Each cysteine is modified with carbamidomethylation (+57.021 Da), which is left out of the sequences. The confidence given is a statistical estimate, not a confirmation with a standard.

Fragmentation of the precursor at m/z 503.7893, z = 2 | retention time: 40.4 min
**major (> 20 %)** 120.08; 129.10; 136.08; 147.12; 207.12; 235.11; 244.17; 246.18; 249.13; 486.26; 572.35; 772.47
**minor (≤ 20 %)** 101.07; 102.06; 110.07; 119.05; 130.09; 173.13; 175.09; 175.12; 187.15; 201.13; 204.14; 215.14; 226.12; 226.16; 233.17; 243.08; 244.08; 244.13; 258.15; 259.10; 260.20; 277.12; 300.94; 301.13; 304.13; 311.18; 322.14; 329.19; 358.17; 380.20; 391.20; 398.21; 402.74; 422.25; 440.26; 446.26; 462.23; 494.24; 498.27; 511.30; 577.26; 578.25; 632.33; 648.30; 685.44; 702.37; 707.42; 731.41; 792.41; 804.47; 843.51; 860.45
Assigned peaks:
- 147.12: y1 +K
- 244.17: y2 +P
- 572.35: y6
- 685.44: y7 +L
- 772.47: y8 +S
- 843.51: y9 +A
- 235.11: b2 +YA
- 322.14: b3 +S
- 129.10: y1-H2O
- 130.09: y1-NH3
- 226.16: y2-H2O
- 304.13: b3-H2O
- 207.12: a2
- 173.13: internal-SL-CO
- 201.13: internal-SL
- 329.19: internal-ASLG
- 136.08: imm Y
Rank 1: YASLGASIPK
Reliability: 0.99
Mods: none | Formula: C46H75N11O14 | Precursor error: +14.4 ppm | Intensity explained: 51% | Bonds covered: 6 of 9 | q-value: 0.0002 | Organism: Brochothrix thermosphacta | Precursor neutral mass: 1005.564 Da | Order not fixed by the main ion series: G5-I8
Probably mixed in: HYYNIGIAADTDR [z=3] - y1 175.12, b2 301.13, y3 391.20, y5 577.26, b4 578.25, y6 648.30

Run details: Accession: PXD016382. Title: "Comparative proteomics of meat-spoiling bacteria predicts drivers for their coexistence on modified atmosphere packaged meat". Sample details: material: bacterial cells; medium: meat simulation medium; time: exponential growth phase. The proteins were cleaved with trypsin. Instrument = Q Exactive HF-X; fragmentation = HCD.